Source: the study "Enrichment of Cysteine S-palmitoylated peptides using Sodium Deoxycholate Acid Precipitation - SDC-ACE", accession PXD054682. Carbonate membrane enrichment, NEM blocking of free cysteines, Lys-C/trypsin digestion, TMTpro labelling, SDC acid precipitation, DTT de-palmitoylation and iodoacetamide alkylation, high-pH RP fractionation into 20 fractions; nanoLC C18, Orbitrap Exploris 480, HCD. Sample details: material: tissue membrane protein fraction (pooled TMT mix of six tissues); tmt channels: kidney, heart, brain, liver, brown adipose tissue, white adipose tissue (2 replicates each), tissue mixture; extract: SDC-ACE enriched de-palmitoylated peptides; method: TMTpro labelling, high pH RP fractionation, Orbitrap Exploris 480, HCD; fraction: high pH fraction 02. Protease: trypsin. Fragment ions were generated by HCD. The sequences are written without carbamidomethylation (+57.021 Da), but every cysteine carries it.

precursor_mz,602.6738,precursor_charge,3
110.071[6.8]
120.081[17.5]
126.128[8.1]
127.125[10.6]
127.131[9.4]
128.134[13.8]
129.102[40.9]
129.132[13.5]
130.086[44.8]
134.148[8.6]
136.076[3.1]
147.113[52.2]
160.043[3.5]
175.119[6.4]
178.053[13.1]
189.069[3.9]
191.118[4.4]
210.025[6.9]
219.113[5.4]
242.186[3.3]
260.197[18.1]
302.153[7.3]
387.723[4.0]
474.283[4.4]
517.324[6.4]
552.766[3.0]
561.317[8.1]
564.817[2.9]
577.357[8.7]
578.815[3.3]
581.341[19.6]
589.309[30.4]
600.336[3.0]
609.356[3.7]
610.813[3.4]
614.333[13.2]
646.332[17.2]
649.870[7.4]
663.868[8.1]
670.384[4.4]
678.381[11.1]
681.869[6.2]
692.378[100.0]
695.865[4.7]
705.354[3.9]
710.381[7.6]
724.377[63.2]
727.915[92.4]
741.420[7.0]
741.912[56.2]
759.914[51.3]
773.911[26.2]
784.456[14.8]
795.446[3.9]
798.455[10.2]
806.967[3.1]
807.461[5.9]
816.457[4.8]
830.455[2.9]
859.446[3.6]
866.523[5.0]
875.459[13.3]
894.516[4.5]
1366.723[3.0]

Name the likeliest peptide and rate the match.
* FAVRDM(ox)RQTVAVGVIK (prob. 0.99)

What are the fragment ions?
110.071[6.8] ?
120.081[17.5] Imm-F
126.128[8.1] ?
127.125[10.6] ?
127.131[9.4] ?
128.134[13.8] ?
129.102[40.9] y1-H2O
129.132[13.5] ?
130.086[44.8] y1-NH3
134.148[8.6] ?
136.076[3.1] ?
147.113[52.2] y1
160.043[3.5] ?
175.119[6.4] ?
178.053[13.1] ?
189.069[3.9] ?
191.118[4.4] a2
210.025[6.9] ?
219.113[5.4] b2
242.186[3.3] y2-H2O
260.197[18.1] y2
302.153[7.3] ?
387.723[4.0] ?
474.283[4.4] b4
517.324[6.4] ?
552.766[3.0] b9-NH3²⁺
561.317[8.1] a5
564.817[2.9] ?
577.357[8.7] y11-CH4SO²⁺
578.815[3.3] ?
581.341[19.6] precursor-CH4SO³⁺
589.309[30.4] b5
600.336[3.0] ?
609.356[3.7] y11²⁺
610.813[3.4] b10²⁺
614.333[13.2] ?
646.332[17.2] b11²⁺
649.870[7.4] ?
663.868[8.1] ?
670.384[4.4] ?
678.381[11.1] ?
681.869[6.2] ?
692.378[100.0] ?
695.865[4.7] b12²⁺
705.354[3.9] ?
710.381[7.6] ?
724.377[63.2] b13²⁺
727.915[92.4] ?
741.420[7.0] ?
741.912[56.2] ?
759.914[51.3] ?
773.911[26.2] b14²⁺
784.456[14.8] ?
795.446[3.9] ?
798.455[10.2] ?
806.967[3.1] ?
807.461[5.9] ?
816.457[4.8] ?
830.455[2.9] b15²⁺
859.446[3.6] ?
866.523[5.0] ?
875.459[13.3] ?
894.516[4.5] ?
1366.723[3.0] ?

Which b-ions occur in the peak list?
b2, b4, b5, b10, b11, b12, b13, b14 and b15.